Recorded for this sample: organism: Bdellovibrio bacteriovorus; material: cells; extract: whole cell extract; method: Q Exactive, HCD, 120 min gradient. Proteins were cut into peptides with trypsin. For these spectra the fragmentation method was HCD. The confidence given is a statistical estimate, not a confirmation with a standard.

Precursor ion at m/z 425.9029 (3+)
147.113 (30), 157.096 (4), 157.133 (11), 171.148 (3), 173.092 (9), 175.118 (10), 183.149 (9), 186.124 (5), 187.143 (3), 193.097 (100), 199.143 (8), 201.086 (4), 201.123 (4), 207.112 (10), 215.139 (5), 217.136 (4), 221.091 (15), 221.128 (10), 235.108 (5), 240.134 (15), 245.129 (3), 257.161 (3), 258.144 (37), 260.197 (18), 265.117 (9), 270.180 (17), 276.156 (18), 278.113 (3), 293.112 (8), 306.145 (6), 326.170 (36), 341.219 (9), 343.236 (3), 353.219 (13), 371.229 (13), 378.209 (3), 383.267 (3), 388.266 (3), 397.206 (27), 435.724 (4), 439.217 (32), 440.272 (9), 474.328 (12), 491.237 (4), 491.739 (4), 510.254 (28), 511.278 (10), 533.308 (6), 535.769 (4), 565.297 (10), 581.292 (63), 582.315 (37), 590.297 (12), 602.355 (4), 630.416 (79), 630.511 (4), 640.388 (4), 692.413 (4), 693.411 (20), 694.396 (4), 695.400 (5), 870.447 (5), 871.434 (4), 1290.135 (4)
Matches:
1. GKPLDAIAAYEK: very high, 99%
Modifications: none | Precursor error: -0.1 ppm | Matched intensity: 34% | Bonds covered: 6 of 11 | Order not shown by the fragments: G1-K2, P3-I7
Peak identities:
ion	m/z
y5	581.292
y2-18	258.144
internal PLD	326.170
y3	439.217
y1	147.113
y4	510.254
internal PLDA	397.206
y2	276.156
b11(2+)	565.297
internal AAY	306.145
b7	695.400
b2	186.124